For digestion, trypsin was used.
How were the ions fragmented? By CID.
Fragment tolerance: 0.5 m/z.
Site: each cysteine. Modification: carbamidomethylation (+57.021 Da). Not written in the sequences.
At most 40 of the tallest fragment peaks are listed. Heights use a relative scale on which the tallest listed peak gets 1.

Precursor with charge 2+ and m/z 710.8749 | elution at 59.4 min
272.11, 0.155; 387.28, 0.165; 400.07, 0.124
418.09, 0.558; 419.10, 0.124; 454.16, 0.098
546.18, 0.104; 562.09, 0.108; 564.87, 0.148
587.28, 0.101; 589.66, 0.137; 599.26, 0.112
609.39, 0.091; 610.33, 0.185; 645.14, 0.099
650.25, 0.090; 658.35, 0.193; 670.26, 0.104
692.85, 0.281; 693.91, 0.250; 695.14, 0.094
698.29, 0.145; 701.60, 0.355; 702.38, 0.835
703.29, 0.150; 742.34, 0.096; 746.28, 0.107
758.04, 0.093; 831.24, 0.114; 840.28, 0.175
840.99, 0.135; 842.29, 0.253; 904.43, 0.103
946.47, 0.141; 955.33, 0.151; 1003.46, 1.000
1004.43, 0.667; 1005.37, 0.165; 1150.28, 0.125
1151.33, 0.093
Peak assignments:
- y3 +VLR, 387.28
- y5 +TV, 587.28
- y6 +A, 658.35
- y9 +PTF, 1003.46
- b4, 418.09
- b4-H2O, 400.07
- b6-NH3, 599.26
- b7-NH3, 746.28
- p-H2O++, 701.60
- b4 M+1, 419.10
- y9 M+1, 1004.43
Candidate: DSNTPTFATVVLR [firm]
Modifications: none; Chemical formula: C62H101N17O21; Monoisotopic mass: 1419.7358 Da; Mass error: -0.4 ppm; Intensity explained: 43%; Bond coverage: 4 of 12